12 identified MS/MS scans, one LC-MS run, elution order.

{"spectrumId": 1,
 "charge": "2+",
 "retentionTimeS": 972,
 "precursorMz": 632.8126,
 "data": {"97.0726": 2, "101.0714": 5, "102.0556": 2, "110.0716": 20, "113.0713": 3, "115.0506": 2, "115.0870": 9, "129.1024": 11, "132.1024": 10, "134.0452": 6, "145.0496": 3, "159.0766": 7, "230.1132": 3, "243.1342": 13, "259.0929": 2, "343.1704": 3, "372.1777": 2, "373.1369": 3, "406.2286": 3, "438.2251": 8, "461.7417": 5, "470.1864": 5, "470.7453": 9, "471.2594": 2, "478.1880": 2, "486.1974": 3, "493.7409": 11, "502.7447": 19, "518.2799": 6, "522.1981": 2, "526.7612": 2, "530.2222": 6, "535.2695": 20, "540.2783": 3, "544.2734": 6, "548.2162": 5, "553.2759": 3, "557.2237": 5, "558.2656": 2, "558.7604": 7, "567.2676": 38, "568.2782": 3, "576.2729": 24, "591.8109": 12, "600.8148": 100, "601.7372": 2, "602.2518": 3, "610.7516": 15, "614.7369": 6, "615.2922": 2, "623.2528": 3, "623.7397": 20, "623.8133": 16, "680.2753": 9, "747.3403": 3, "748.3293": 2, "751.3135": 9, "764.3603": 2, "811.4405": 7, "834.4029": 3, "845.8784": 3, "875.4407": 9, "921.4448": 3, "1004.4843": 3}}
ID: GERKM[+15.9949]EKEEL (99%)
Modified residues: oxidation on M5
Intensity explained: 50%
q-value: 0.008
Residues whose order the peaks leave open: G1-R3, M5-E6
Peak labels: 132.1024 = y1; 518.2799 = y4; 343.1704 = b3; 471.2594 = b4; 747.3403 = b6; 875.4407 = b7; 438.2251 = b7^2; 1004.4843 = b8; 502.7447 = b8^2; 567.2676 = b9^2; 243.1342 = y2-18; 372.1777 = y3-18; 811.4405 = b7-64; 493.7409 = b8-18^2; 558.2656 = b9-18^2; 558.7604 = b9-17^2; 159.0766 = a2; 600.8148 = p-64^2; 623.8133 = p-18^2; 102.0556 = immonium E

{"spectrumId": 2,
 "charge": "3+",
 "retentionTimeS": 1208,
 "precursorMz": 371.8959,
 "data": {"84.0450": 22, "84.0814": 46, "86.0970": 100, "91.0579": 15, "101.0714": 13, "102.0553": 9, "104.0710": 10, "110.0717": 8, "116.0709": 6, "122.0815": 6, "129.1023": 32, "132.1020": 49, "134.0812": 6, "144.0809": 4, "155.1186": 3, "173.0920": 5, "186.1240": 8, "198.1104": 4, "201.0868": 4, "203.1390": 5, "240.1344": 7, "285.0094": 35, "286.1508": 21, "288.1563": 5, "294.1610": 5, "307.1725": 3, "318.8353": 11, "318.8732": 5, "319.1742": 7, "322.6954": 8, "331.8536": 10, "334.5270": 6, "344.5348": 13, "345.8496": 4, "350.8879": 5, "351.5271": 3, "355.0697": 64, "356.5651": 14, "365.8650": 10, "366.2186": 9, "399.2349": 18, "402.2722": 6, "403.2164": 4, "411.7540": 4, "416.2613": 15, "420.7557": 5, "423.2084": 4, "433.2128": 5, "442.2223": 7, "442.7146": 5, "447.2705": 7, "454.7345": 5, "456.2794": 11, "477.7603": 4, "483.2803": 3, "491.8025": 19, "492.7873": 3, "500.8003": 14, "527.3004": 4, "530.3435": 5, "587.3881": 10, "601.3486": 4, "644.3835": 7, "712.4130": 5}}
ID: REIQGKKAAL (99%)
Modified residues: none
Intensity explained: 44%
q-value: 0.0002
Residues whose order the peaks leave open: R1-E2, G5-K6
Peak labels: 132.1020 = y1; 203.1390 = y2; 402.2722 = y4; 587.3881 = y6; 286.1508 = b2; 399.2349 = b3; 527.3004 = b4; 712.4130 = b6; 420.7557 = b7^2; 456.2794 = b8^2; 411.7540 = b7-18^2; 447.2705 = b8-18^2; 483.2803 = b9-17^2; 366.2186 = p-17^3; 84.0450 = immonium E-18; 84.0814 = immonium K-17; 86.0970 = immonium L/I; 101.0714 = immonium Q; 102.0553 = immonium E

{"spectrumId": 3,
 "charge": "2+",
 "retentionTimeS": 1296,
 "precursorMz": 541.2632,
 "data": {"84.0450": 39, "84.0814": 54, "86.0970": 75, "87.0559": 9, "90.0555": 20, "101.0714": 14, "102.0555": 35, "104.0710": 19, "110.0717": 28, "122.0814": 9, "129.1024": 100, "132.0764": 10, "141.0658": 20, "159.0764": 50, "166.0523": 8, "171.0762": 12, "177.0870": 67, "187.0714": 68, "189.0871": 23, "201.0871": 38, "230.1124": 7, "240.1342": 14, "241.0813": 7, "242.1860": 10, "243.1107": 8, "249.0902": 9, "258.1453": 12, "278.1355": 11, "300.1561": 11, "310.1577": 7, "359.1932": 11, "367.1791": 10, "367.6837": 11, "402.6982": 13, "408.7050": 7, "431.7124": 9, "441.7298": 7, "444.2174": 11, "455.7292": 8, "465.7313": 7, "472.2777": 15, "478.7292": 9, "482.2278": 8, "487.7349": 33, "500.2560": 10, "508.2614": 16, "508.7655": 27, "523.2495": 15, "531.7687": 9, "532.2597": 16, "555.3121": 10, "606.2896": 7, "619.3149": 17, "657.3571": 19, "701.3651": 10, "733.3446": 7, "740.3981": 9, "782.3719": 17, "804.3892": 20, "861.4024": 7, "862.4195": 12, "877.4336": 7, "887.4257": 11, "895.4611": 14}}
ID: GELKTQM[+15.9949]TSA (99%)
Modified residues: oxidation on M7
Intensity explained: 51%
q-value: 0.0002
Residues whose order the peaks leave open: G1-E2, K4-Q6
Peak labels: 90.0555 = y1; 177.0870 = y2; 278.1355 = y3; 782.3719 = y7; 895.4611 = y8; 187.0714 = b2; 300.1561 = b3; 657.3571 = b6; 804.3892 = b7; 402.6982 = b7^2; 740.3981 = b7-64; 887.4257 = b8-18; 444.2174 = b8-18^2; 487.7349 = b9-18^2; 159.0764 = a2; 532.2597 = p-18^2; 472.2777 = internal ELKT; 84.0450 = immonium E-18; 84.0814 = immonium K-17; 86.0970 = immonium L/I; 101.0714 = immonium Q; 102.0555 = immonium E

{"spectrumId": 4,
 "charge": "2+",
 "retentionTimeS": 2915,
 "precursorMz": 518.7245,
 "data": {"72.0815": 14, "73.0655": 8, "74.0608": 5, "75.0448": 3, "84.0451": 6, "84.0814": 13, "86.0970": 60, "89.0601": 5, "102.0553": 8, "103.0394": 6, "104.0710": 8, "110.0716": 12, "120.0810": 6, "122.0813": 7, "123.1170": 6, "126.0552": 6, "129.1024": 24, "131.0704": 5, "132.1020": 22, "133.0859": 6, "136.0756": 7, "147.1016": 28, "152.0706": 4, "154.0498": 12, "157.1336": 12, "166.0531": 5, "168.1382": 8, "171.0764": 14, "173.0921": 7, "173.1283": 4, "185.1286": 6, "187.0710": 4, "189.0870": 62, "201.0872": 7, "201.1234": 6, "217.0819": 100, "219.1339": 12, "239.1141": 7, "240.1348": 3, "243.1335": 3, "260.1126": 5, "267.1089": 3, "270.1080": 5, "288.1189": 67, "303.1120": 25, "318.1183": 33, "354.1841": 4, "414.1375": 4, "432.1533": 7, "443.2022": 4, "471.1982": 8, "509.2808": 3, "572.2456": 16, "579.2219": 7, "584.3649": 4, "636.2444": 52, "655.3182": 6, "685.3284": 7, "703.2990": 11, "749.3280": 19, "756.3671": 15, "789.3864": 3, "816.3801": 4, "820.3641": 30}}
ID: SEALGFEHM[+15.9949] (99%)
Modified residues: oxidation on M9
Intensity explained: 63%
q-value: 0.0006
Residues whose order the peaks leave open: S1-E2
Peak labels: 166.0531 = y1; 303.1120 = y2; 432.1533 = y3; 579.2219 = y4; 636.2444 = y5; 749.3280 = y6; 820.3641 = y7; 217.0819 = b2; 288.1189 = b3; 239.1141 = y2-64; 572.2456 = y5-64; 685.3284 = y6-64; 756.3671 = y7-64; 270.1080 = b3-18; 189.0870 = a2; 157.1336 = internal AL-28; 173.0921 = internal EA-28; 185.1286 = internal AL; 201.0872 = internal EA; 267.1089 = internal EH; 471.1982 = internal GFEH; 84.0451 = immonium E-18; 86.0970 = immonium L/I; 102.0553 = immonium E; 110.0716 = immonium H; 120.0810 = immonium F

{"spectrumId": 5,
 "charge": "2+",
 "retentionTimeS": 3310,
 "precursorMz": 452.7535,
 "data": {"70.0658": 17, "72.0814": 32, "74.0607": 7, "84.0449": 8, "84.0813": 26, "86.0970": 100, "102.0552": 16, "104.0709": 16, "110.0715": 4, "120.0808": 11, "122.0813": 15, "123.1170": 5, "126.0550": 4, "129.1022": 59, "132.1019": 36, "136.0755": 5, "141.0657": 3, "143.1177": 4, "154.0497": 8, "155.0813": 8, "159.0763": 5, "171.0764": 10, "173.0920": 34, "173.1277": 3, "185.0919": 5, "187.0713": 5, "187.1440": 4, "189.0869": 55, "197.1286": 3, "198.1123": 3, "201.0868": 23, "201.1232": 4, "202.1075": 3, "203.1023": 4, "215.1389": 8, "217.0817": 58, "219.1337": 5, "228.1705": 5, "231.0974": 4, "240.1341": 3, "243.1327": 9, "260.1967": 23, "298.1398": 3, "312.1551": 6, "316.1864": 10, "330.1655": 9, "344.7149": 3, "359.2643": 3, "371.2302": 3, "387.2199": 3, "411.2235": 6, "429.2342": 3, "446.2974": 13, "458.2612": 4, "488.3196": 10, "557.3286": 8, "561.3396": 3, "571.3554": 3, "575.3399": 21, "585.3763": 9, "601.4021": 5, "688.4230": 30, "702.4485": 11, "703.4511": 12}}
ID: SEIESVKI (99%)
Modified residues: none
Intensity explained: 56%
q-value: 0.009
Residues whose order the peaks leave open: S1-E2
Peak labels: 132.1019 = y1; 260.1967 = y2; 359.2643 = y3; 446.2974 = y4; 575.3399 = y5; 688.4230 = y6; 344.7149 = y6^2; 217.0817 = b2; 330.1655 = b3; 215.1389 = y4-17^2; 557.3286 = y5-18; 312.1551 = b3-18; 189.0869 = a2; 228.1705 = internal VK; 243.1327 = internal EI; 429.2342 = internal IESV; 72.0814 = immonium V; 84.0449 = immonium E-18; 84.0813 = immonium K-17; 86.0970 = immonium L/I; 102.0552 = immonium E

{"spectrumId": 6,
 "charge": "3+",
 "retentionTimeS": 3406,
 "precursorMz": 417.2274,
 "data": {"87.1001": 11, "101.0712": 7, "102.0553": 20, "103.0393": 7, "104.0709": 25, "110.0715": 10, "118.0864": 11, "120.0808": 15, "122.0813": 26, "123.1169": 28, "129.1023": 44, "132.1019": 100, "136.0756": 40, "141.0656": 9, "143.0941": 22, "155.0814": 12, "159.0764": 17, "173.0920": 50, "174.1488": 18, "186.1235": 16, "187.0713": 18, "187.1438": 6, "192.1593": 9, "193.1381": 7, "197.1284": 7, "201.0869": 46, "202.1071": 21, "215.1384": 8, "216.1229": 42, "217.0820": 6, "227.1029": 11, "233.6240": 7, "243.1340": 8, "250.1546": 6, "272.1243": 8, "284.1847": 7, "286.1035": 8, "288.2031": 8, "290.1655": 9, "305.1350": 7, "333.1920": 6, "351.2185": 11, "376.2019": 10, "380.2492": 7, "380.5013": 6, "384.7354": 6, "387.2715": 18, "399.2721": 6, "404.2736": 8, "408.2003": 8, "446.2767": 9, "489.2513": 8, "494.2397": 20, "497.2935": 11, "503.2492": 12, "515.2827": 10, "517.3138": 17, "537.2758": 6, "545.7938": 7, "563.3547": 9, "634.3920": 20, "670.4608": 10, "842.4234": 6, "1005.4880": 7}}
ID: KEKEPEYTLL (90%)
Modified residues: none
Intensity explained: 21%
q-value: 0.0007
Residues whose order the peaks leave open: K1-E4, P5-T8
Peak labels: 132.1019 = y1; 515.2827 = b4; 1005.4880 = b8; 503.2492 = b8^2; 494.2397 = b8-18^2; 102.0553 = immonium E; 136.0756 = immonium Y

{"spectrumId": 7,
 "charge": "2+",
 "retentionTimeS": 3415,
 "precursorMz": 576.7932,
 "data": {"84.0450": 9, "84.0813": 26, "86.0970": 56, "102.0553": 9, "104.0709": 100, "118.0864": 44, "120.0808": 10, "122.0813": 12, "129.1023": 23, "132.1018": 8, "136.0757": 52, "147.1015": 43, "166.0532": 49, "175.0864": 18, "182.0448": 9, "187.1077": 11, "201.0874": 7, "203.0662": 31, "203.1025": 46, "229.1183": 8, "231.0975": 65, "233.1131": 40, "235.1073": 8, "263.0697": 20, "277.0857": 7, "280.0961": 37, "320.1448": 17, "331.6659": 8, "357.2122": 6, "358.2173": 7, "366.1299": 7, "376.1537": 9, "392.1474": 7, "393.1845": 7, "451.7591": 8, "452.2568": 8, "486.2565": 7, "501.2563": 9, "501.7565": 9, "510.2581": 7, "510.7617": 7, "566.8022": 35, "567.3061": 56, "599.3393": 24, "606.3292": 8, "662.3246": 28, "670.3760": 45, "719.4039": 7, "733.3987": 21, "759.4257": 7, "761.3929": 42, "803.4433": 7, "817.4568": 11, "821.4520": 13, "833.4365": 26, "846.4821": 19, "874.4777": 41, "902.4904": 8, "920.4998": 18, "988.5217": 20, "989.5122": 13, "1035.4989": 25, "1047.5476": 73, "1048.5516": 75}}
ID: KEVEIAYSDV (99%)
Modified residues: none
Intensity explained: 26%
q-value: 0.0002
Residues whose order the peaks leave open: K1-V3
Peak labels: 118.0864 = y1; 233.1131 = y2; 320.1448 = y3; 357.2122 = b3; 486.2565 = b4; 599.3393 = b5; 670.3760 = b6; 833.4365 = b7; 1035.4989 = b9; 366.1299 = internal YSD; 84.0450 = immonium E-18; 84.0813 = immonium K-17; 86.0970 = immonium L/I; 102.0553 = immonium E; 136.0757 = immonium Y

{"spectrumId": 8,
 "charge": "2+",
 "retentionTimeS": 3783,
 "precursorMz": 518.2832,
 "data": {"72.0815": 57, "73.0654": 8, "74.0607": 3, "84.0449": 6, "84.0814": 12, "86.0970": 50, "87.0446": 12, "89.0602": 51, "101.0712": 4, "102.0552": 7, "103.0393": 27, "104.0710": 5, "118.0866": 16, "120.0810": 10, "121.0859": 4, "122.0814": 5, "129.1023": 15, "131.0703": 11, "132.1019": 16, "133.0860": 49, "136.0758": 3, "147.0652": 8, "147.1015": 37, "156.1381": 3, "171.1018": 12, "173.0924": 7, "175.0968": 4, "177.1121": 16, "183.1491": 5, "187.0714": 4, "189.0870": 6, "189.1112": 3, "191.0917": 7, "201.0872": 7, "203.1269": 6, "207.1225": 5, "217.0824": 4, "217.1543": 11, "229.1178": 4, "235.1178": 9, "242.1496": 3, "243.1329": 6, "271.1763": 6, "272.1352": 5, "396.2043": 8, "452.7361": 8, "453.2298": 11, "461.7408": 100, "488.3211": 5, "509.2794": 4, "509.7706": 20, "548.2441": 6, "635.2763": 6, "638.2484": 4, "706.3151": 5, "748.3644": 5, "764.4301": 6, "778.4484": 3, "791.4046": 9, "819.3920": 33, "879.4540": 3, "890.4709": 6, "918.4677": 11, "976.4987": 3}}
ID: RDFESIRL (99%)
Modified residues: none
Intensity explained: 20%
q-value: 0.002
Residues whose order the peaks leave open: F3-E4
Peak labels: 132.1019 = y1; 488.3211 = y4; 764.4301 = y6; 879.4540 = y7; 272.1352 = b2; 548.2441 = b4; 635.2763 = b5; 748.3644 = b6; 452.7361 = b7^2; 271.1763 = y2-17; 509.2794 = p-18^2; 509.7706 = p-17^2; 84.0449 = immonium E-18; 86.0970 = immonium L/I; 102.0552 = immonium E; 120.0810 = immonium F

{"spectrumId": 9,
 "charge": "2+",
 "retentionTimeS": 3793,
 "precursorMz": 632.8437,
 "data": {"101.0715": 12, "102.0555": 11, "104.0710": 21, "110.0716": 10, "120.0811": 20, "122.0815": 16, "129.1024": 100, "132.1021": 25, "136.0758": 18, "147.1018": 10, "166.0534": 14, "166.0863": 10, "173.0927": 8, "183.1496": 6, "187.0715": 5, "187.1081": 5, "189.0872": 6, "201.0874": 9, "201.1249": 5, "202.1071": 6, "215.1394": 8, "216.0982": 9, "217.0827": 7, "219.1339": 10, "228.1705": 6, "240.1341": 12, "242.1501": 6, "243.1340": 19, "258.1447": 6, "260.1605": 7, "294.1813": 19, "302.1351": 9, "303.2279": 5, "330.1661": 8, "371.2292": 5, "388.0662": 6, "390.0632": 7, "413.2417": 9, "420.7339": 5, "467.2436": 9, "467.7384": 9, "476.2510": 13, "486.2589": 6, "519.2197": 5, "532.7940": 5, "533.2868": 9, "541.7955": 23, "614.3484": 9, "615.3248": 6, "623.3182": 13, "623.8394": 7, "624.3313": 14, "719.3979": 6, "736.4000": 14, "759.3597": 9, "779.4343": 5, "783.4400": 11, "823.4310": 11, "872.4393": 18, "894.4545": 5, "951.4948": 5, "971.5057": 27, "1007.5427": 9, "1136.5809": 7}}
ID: KEIDGSEIVKF (99%)
Modified residues: none
Intensity explained: 30%
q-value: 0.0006
Residues whose order the peaks leave open: G5-E7
Peak labels: 166.0863 = y1; 294.1813 = y2; 779.4343 = y7; 894.4545 = y8; 1007.5427 = y9; 1136.5809 = y10; 258.1447 = b2; 371.2292 = b3; 486.2589 = b4; 759.3597 = b7; 872.4393 = b8; 971.5057 = b9; 240.1341 = b2-18; 541.7955 = b10-17^2; 623.8394 = p-18^2; 624.3313 = p-17^2; 330.1661 = internal SEI; 102.0555 = immonium E; 120.0811 = immonium F

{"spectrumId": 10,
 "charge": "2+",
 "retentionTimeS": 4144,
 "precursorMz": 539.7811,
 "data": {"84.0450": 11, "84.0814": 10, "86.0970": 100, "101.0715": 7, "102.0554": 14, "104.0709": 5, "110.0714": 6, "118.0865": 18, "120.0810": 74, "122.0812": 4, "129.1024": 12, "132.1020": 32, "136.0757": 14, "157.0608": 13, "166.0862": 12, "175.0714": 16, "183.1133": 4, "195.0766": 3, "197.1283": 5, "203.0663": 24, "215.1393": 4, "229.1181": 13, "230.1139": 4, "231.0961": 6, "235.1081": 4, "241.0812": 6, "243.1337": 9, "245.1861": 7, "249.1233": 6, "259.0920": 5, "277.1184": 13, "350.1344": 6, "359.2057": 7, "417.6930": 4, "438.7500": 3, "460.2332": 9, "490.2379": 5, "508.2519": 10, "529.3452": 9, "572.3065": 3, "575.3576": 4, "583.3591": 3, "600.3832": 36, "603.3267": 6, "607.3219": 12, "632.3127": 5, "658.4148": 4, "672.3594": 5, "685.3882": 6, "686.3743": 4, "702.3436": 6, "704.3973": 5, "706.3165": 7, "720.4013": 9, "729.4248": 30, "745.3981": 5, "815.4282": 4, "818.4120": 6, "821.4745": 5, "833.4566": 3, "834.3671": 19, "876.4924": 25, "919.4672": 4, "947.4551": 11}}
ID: SDFEARQLL (99%)
Modified residues: none
Intensity explained: 62%
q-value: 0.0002
Residues whose order the peaks leave open: S1-D2
Peak labels: 132.1020 = y1; 245.1861 = y2; 529.3452 = y4; 600.3832 = y5; 729.4248 = y6; 876.4924 = y7; 438.7500 = y7^2; 203.0663 = b2; 350.1344 = b3; 706.3165 = b6; 834.3671 = b7; 417.6930 = b7^2; 947.4551 = b8; 583.3591 = y5-17; 175.0714 = a2; 919.4672 = a8; 249.1233 = internal FE-28; 277.1184 = internal FE; 84.0450 = immonium E-18; 86.0970 = immonium L/I; 101.0715 = immonium Q; 102.0554 = immonium E; 120.0810 = immonium F

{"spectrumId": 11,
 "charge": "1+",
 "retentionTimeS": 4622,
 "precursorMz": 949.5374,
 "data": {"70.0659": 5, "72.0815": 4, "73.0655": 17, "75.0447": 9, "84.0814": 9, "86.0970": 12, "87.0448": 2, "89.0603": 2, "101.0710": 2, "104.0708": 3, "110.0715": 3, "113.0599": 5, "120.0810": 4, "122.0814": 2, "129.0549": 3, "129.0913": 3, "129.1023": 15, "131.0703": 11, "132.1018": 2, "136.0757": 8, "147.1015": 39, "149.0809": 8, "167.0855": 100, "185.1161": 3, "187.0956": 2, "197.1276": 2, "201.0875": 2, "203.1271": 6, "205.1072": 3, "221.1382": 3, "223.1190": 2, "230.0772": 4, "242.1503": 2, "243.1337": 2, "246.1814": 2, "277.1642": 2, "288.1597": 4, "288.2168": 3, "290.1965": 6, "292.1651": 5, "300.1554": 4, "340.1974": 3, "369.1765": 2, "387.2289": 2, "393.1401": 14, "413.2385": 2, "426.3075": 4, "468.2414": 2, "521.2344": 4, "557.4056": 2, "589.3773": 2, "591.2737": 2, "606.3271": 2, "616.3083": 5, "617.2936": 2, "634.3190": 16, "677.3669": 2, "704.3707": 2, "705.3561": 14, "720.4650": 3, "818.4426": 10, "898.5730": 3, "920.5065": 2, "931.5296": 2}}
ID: NDYKIALL (98%)
Modified residues: none
Intensity explained: 26%
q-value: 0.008
Residues whose order the peaks leave open: N1-D2
Peak labels: 132.1018 = y1; 557.4056 = y5; 720.4650 = y6; 230.0772 = b2; 393.1401 = b3; 521.2344 = b4; 634.3190 = b5; 705.3561 = b6; 818.4426 = b7; 616.3083 = b5-18; 617.2936 = b5-17; 606.3271 = a5; 931.5296 = p-18; 426.3075 = internal KIAL; 84.0814 = immonium K-17; 86.0970 = immonium L/I; 136.0757 = immonium Y

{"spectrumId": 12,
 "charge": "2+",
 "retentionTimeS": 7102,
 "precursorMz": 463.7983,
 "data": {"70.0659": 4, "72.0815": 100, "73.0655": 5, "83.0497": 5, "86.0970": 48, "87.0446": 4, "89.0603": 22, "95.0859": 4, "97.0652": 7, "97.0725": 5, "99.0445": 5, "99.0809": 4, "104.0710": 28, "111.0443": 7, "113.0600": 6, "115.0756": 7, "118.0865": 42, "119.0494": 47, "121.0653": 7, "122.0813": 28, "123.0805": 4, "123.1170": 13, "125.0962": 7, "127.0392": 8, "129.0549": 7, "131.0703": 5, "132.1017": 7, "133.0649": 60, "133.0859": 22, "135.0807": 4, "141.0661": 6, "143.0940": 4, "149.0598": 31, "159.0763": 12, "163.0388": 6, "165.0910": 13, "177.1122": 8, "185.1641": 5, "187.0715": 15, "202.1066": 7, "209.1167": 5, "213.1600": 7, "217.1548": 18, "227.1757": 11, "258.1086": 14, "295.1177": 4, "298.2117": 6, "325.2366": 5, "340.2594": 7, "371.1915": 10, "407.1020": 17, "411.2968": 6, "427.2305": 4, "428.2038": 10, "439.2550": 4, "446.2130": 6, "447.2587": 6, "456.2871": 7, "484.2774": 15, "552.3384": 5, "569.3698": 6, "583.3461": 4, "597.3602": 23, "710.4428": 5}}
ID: GEALILLVV (99%)
Modified residues: none
Intensity explained: 39%
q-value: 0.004
Residues whose order the peaks leave open: G1-E2
Peak labels: 118.0865 = y1; 217.1548 = y2; 187.0715 = b2; 258.1086 = b3; 371.1915 = b4; 484.2774 = b5; 597.3602 = b6; 710.4428 = b7; 159.0763 = a2; 569.3698 = a6; 298.2117 = internal ALI; 340.2594 = internal LIL; 411.2968 = internal ALIL; 72.0815 = immonium V; 86.0970 = immonium L/I

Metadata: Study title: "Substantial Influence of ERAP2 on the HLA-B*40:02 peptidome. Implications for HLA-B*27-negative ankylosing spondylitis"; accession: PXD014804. The sample was sourced from Homo sapiens. Recorded for this sample: strain: HMy2.C1R transfected with HLA-B*40:02; material: B lymphoblastoid cells; extract: HLA class I-bound peptides (W6/32 immunoaffinity, acid elution). No protease was added before measurement. Fragment spectra were generated by HCD and measured on Q Exactive.